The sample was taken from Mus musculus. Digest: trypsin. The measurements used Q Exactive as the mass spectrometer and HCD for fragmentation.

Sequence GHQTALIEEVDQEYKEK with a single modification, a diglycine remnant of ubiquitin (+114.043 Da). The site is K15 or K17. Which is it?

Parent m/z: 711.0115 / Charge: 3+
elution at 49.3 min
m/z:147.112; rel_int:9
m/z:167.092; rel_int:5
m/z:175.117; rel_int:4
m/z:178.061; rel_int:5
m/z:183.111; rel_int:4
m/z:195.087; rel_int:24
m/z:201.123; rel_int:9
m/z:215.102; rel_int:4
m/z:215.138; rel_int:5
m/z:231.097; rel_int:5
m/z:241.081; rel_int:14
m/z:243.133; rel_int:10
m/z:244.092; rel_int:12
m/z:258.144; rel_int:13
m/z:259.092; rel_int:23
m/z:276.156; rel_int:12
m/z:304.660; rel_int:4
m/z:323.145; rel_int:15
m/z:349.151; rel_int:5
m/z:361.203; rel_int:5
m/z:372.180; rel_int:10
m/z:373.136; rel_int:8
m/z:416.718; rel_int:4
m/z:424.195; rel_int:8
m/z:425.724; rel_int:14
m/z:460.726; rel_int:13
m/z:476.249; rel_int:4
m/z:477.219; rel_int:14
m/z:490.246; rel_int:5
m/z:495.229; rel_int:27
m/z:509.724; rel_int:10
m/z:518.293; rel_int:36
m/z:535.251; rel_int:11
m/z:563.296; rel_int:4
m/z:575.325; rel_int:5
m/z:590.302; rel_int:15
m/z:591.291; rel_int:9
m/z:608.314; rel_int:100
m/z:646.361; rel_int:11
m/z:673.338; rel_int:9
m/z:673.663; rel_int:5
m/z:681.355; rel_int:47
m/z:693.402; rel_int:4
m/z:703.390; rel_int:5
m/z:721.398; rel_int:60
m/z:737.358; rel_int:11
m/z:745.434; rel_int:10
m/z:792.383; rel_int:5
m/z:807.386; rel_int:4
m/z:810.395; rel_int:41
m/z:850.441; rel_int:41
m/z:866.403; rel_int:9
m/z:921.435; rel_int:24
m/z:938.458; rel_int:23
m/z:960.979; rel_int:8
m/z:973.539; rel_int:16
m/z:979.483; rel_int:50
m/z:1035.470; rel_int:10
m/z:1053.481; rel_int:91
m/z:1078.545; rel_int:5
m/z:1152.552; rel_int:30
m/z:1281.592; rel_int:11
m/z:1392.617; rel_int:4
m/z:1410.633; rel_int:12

For y1 at 147.112 and y2 at 276.156, K15 gives a match and placement on K17 gives none. K15 carries the modification: GHQTALIEEVDQEYK(gg)EK.

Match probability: 0.99
Annotation: 608.314: b6 | 1053.481: y7 | 721.398: b7 | 979.483: b9 | 681.355: y4 | 850.441: b8 | 810.395: y5 | 518.293: y3 | 1152.552: y8 | 495.229: b5 | 921.435: y6-NH3 | 195.087: b2 | 259.092: int. EE | 938.458: y6 | 323.145: b3 | 590.302: b6-H2O | 425.724: b8^2+ | 241.081: int. EE-H2O | 477.219: b5-H2O | 258.144: y2-H2O | 460.726: y6-H2O^2+ | 276.156: y2 | 244.092: int. DQ | 1410.633: y10 | 535.251: int. EYK(gg) | 1281.592: y9 | 243.133: int. IE | 1035.470: y7-H2O | 591.291: b6-NH3 | 147.112: y1 | 373.136: int. DQE | 424.195: b4 | 490.246: b9^2+ | 792.383: y5-H2O | 361.203: b7^2+ | 703.390: b7-H2O | 231.097: int. EE-CO | 1078.545: b10 | 167.092: a2 | 215.138: int. IE-CO | 416.718: b8-H2O^2+ | 215.102: int. VD | 304.660: b6^2+ | 693.402: a7 | 1392.617: y10-H2O